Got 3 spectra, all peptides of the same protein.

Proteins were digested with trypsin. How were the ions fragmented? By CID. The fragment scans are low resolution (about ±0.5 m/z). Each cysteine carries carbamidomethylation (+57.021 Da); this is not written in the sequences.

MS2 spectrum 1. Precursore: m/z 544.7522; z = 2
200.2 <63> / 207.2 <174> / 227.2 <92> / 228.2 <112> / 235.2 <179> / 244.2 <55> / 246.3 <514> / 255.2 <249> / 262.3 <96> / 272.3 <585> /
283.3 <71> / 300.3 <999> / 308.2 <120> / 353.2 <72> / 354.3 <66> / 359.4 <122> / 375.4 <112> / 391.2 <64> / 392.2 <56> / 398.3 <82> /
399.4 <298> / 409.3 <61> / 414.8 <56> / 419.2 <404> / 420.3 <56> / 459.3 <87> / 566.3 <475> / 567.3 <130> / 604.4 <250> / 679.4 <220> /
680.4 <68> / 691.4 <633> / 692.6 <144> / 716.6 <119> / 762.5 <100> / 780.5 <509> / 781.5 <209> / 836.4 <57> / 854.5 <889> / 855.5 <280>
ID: AYYSNDISR
Confidence in the match: very strong, 99%
Next best: none close
Marked peaks:
a2: 207.2
b2: 235.2
y2-H2O: 244.2
y2: 262.3
y3: 375.4
b3: 398.3
y5: 604.4
y6: 691.4
y6 isotope: 692.6
y7-H2O: 836.4
y7: 854.5
y7 isotope: 855.5

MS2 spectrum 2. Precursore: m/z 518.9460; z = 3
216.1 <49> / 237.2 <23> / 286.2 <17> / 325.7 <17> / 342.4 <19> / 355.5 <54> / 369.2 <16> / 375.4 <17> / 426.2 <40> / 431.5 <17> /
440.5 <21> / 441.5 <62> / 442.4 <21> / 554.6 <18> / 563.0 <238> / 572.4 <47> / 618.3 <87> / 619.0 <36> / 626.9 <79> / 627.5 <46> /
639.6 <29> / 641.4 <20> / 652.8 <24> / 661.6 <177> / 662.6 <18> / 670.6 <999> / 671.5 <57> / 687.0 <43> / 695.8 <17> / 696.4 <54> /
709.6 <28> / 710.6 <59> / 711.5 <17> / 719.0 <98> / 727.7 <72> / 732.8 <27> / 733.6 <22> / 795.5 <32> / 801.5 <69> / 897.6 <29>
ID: TNSQNLSTHLQALK
Confidence in the match: very strong, 99%
Next best: none close
Marked peaks:
b2: 216.1
y6 2+: 355.5
y10 2+: 563.0
y5: 572.4
y11-H2O 2+ or y11-NH3 2+: 618.3
y11 2+: 626.9
b6-NH3: 641.4
y12-H2O 2+: 661.6
y12 2+: 670.6
y6: 709.6
y13 2+: 727.7
y8: 897.6

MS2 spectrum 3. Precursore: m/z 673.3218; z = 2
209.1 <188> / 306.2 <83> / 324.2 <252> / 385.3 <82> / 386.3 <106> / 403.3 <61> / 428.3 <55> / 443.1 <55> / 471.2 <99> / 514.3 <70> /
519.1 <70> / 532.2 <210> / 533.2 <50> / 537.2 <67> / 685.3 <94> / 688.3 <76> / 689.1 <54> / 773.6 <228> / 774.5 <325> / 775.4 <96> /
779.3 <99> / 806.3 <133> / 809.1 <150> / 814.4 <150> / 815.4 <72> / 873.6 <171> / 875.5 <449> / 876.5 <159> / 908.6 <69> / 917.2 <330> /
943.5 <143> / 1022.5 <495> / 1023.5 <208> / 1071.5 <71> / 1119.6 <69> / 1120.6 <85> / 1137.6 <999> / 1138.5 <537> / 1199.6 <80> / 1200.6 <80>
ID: AHDFTLEEQQK
Confidence in the match: very strong, 99%
Next best: none close
Marked peaks:
b2: 209.1
b3-H2O: 306.2
b3: 324.2
y3-H2O: 385.3
y3-NH3: 386.3
y3: 403.3
a4: 443.1
b4: 471.2
y4-H2O: 514.3
y4: 532.2
y4 isotope: 533.2
b6: 685.3
y6: 774.5
y6 isotope: 775.4
b7: 814.4
b7 isotope: 815.4
y7: 875.5
y7 isotope: 876.5
b8: 943.5
y8: 1022.5
y8 isotope: 1023.5
b9: 1071.5
y9-H2O: 1119.6
y9-NH3: 1120.6
y9: 1137.6
y9 isotope: 1138.5
b10: 1199.6

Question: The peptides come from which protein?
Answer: Schlafen group 3-like DNA/RNA helicase domain-containing protein (Bd2676, Q6MJU2, Bdellovibrio bacteriovorus).

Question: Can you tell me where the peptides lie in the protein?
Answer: AYYSNDISR (4-12), AHDFTLEEQQK (28-38), TNSQNLSTHLQALK (150-163).

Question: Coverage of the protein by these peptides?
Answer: Covered: 34 of 652 residues = 5%.